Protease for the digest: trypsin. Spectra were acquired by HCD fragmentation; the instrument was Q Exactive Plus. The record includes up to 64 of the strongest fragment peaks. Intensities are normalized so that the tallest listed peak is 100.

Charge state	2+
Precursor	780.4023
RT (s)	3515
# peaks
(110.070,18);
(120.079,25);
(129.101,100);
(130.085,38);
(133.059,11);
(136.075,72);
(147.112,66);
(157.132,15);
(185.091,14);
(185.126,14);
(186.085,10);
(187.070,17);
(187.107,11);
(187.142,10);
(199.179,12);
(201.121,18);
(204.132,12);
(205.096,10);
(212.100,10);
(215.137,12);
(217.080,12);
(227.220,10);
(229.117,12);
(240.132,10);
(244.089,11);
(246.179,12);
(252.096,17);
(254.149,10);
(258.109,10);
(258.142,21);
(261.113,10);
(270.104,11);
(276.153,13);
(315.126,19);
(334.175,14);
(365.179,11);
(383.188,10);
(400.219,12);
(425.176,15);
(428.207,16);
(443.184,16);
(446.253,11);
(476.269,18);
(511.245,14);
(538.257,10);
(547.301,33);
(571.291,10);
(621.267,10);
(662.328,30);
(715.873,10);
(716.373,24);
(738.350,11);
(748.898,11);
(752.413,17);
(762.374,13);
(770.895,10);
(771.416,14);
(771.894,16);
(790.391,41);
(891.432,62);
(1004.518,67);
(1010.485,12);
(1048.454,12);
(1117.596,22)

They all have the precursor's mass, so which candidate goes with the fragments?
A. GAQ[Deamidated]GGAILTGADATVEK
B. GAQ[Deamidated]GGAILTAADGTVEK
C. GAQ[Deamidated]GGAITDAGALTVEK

GAQ[Deamidated]GGAILTGADATVEK, labeled A. The number of matched b and y ions is 13 for A, 11 for B and 9 for C.

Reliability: 0.90
Annotated peaks:
* 129.101 = y1-H2O
* 130.085 = y1-NH3
* 147.112 = y1
* 157.132 = int AI-CO
* 185.126 = int AI
* 186.085 = int GGA
* 187.070 = int Q[Deamidated]G
* 187.142 = int LT-CO
* 201.121 = int TV
* 215.137 = int LT
* 229.117 = int VE
* 244.089 = int Q[Deamidated]GG
* 258.109 = b3
* 258.142 = y2-H2O
* 276.153 = y2
* 315.126 = b4
* 425.176 = b6-H2O
* 443.184 = b6
* 476.269 = y4
* 538.257 = b7-H2O
* 547.301 = y5
* 662.328 = y6
* 716.373 = y15++
* 771.894 = parent-NH3++
* 790.391 = y8
* 891.432 = y9
* 1004.518 = y10
* 1117.596 = y11